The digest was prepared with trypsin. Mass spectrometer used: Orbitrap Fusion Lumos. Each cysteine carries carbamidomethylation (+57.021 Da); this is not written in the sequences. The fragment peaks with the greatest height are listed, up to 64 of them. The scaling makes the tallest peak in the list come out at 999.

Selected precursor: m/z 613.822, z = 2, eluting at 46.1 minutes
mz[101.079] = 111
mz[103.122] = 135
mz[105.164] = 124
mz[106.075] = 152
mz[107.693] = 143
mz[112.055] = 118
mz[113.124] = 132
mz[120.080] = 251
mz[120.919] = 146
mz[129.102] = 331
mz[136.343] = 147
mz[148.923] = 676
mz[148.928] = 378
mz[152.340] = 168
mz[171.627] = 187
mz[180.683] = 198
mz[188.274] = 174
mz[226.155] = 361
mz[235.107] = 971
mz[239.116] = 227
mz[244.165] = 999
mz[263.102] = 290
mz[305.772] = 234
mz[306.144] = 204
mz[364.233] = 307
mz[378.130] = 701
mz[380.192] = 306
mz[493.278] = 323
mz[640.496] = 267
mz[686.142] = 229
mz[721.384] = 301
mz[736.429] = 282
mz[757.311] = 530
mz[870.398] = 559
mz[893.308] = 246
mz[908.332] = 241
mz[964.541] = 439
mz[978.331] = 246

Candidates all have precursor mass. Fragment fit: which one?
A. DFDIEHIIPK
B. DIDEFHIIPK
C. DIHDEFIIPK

Which one? A, DFDIEHIIPK.

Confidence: 99%
Identified fragments:
y2	244.165
y6	736.429
y8	964.541
b2	263.102
b3	378.130
b6	757.311
b7	870.398
y1-H2O	129.102
y2-H2O	226.155
a2	235.107
HII internal	364.233
IEH internal	380.192
IEHI internal	493.278
immonium F	120.080